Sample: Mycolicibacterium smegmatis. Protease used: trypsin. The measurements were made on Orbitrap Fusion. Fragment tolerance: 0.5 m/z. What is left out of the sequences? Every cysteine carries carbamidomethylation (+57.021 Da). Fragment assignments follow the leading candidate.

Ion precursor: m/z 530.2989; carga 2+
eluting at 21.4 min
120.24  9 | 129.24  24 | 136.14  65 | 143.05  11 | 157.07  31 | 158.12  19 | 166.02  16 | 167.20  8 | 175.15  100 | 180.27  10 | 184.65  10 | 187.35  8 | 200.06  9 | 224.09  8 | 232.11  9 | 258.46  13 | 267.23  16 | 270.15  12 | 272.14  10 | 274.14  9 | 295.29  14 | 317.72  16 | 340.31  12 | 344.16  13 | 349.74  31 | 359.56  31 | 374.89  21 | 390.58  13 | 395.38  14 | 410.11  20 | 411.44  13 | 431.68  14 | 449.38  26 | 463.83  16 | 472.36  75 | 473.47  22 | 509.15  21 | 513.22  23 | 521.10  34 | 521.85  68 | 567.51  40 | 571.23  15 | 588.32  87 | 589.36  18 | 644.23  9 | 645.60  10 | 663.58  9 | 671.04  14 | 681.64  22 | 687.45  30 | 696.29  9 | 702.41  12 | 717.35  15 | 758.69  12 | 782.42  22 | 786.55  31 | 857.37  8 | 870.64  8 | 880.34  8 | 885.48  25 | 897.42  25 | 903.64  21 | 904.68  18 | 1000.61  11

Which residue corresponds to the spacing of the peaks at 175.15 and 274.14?
With a residue mass of 99.07, valine (V) matches the gap of 98.99.

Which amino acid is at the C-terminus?
R, that is, arginine.

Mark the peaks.
175.15 (y1), 274.14 (y2), 472.36 (y4), 903.64 (y9), 588.32 (b6), 687.45 (b7), 786.55 (b8), 885.48 (b9), 157.07 (y1-H2O), 571.23 (b6-NH3), 129.24 (a1), 521.10 (precursor-H2O++), 473.47 (y4 isotope), 589.36 (b6 isotope)

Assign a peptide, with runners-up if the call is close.
RSTAGDVVVR
Posterior probability: 0.99

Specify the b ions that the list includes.
b6, b7, b8 and b9.

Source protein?
Ribose transport ATP-binding protein RbsA (MSMEG_3602, A0QYB7), residues 305 to 314.

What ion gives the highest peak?
The signal at m/z 175.15 corresponds to y1, namely the last residue (R), charge 1+.